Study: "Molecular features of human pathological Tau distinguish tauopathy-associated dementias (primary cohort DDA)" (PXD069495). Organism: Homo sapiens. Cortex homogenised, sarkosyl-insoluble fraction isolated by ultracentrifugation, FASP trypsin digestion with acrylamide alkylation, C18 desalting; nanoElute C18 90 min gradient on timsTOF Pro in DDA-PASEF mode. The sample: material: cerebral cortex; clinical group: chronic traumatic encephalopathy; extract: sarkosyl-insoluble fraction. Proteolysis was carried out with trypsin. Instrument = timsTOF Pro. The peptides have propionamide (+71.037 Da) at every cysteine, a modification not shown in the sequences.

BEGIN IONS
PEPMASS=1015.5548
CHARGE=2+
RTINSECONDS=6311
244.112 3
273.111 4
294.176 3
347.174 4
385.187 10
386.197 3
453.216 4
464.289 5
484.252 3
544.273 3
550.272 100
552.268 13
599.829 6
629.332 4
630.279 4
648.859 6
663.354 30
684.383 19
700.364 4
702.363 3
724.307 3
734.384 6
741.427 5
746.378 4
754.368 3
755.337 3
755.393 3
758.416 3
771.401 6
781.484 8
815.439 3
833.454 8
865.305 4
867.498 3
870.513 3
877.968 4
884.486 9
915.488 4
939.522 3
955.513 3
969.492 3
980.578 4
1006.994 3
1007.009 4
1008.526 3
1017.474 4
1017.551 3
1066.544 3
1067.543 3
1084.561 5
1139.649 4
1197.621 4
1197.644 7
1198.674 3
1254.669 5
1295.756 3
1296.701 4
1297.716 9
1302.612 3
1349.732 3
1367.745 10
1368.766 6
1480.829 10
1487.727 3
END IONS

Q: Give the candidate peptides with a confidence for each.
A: LGSGSVQAALAELVALPCLF
Confidence in the match: very high
Competing matches: nothing close

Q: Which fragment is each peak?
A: 385.187 int(LPC) | 453.216 y3 | 550.272 y4 | 629.332 b7 | 663.354 y5 | 700.364 b8 | 734.384 y6 | 754.368 b9-NH3 | 771.401 b9 | 833.454 y7 | 884.486 b10 | 955.513 b11 | 1066.544 b12-H2O | 1067.543 b12-NH3 | 1084.561 b12 | 1197.644 b13 | 1296.701 b14 | 1349.732 b15-H2O | 1367.745 b15 | 1480.829 b16

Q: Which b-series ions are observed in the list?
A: b7, b8, b9, b10, b11, b12, b13, b14, b15 and b16.